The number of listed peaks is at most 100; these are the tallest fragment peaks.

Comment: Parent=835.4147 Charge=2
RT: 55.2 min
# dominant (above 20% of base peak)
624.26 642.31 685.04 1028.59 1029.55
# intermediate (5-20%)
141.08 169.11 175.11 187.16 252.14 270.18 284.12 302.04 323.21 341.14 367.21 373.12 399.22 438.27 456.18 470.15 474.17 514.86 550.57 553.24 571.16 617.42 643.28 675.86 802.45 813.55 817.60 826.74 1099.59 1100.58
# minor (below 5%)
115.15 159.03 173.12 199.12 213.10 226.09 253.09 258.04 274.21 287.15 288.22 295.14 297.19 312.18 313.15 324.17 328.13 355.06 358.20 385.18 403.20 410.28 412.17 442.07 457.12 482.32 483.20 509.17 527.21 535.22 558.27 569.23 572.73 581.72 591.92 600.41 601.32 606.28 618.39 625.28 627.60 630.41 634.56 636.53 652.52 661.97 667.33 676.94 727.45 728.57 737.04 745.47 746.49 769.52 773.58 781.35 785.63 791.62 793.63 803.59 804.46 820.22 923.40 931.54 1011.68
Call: DADPATAPEGQPFVVR, probability 0.99
PTMs: none
Molecular formula: C73H112N20O25
Monoisotopic mass: 1668.8107 Da
Precursor mass error: +2.5 ppm
Bond coverage: 12 of 15
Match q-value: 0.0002
From protein: Glutamate--tRNA ligase (gltX, A0A7Y7UPX2)
Neutral mass: 1668.815 Da
Residues whose order the peaks leave open: D1-A2, P12-V14
Labelled peaks:
159.03	a2+
169.11	b2-H2O+
175.11	y1+
187.16	b2+
274.21	y2+
284.12	b3-H2O+
302.04	b3+
399.22	b4+
470.15	b5+
553.24	b6-H2O+
571.16	b6+
617.42	y5+
618.39	y5+ isotope
624.26	b7-H2O+
642.31	b7+
643.28	b7+ isotope
675.86	y13-H2O++
685.04	y13++
727.45	y6-H2O+
745.47	y6+
746.49	y6+ isotope
802.45	y7+
803.59	y7+ isotope
826.74	p-H2O++
931.54	y8+
1028.59	y9+
1029.55	y9+ isotope
1099.59	y10+
1100.58	y10+ isotope

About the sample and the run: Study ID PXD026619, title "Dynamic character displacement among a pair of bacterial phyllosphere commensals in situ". Species listed for the study: Rhizobium sp. Leaf68 and Sphingomonas sp. Leaf257. The digest was prepared with trypsin. The spectra come from Orbitrap Fusion, and fragmentation was by HCD. Low-resolution MS/MS; allow 0.5 m/z on fragment masses.